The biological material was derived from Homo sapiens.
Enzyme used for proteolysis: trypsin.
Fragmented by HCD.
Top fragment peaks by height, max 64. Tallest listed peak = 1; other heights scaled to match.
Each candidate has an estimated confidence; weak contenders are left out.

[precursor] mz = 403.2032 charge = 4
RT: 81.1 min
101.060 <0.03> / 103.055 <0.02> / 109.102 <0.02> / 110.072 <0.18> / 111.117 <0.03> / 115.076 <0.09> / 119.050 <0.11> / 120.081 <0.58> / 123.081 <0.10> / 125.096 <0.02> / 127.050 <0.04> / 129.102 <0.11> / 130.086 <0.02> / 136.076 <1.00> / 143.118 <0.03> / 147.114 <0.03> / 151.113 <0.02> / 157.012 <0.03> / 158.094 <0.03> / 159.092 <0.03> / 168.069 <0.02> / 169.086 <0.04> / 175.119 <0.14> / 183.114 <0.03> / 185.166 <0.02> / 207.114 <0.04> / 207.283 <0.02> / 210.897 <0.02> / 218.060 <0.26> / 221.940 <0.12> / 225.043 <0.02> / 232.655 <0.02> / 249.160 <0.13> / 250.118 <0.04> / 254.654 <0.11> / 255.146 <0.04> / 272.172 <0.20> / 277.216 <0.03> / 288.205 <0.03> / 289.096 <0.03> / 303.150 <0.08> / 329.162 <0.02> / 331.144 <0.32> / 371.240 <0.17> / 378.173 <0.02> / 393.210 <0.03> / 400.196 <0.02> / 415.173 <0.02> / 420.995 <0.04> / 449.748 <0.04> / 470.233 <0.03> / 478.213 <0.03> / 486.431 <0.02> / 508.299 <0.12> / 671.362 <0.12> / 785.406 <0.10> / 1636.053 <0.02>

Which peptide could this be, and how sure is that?
- C[+57.0215]GIFAYLNYHVPR	99%

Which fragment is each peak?
imm. H = 110.072, imm. F = 120.081, imm. Y = 136.076, y1-NH3 = 158.094, y1 = 175.119, b2 = 218.060, y4^2 = 254.654, y2-NH3 = 255.146, y2 = 272.172, a3 = 303.150, b3 = 331.144, y3 = 371.240, y6^2 = 393.210, int(YHV) = 400.196, int(NYH) = 415.173, y7^2 = 449.748, b4 = 478.213, y4 = 508.299, y5 = 671.362, y6 = 785.406

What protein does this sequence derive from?
Glutamine--fructose-6-phosphate aminotransferase [isomerizing] 1 (GFPT1, Q06210), residues 2 to 14.